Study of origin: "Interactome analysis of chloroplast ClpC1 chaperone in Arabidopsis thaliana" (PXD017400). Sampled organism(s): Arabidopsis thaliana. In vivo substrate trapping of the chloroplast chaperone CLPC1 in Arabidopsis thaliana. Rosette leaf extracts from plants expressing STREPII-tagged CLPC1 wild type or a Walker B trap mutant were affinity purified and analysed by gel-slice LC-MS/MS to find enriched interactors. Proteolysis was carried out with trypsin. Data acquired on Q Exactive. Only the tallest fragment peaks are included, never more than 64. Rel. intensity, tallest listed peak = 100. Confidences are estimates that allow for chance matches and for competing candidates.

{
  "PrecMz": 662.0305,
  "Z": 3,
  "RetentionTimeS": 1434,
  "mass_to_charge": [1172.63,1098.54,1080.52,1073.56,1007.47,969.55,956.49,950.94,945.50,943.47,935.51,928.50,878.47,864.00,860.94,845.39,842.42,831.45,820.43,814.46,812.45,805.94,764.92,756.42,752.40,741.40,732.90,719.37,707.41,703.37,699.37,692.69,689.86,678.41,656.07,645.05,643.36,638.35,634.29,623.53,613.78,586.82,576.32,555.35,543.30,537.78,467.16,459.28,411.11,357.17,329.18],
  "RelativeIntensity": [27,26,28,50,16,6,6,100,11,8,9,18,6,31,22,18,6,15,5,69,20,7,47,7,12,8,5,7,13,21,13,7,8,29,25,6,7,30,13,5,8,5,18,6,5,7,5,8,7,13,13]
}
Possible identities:
- AGEVVDKLVGANKEDLQAK (99%)
Mods: none | Formula: C85H146N24O30 | Calculated monoisotopic mass: 1983.0637 Da | Error: +3.0 ppm | Explained intensity: 52% | Measured neutral mass: 1983.070 Da | Order taken from the database: G10-A11, E14-D15, L16-K19
Fragment ions: 329.18 [y3-NH3], 357.17 [b4], 459.28 [y4], 576.32 [y16^3+], 586.82 [y11^2+], 638.35 [y18^3+], 643.36 [y12^2+], 699.37 [b7], 703.37 [y6], 707.41 [y13^2+], 756.42 [y14-NH3^2+], 764.92 [y14^2+], 805.94 [y15-NH3^2+], 812.45 [b8], 814.46 [y15^2+], 831.45 [y7], 864.00 [y16^2+], 928.50 [y17^2+], 945.50 [y8], 1073.56 [y10], 1172.63 [y11]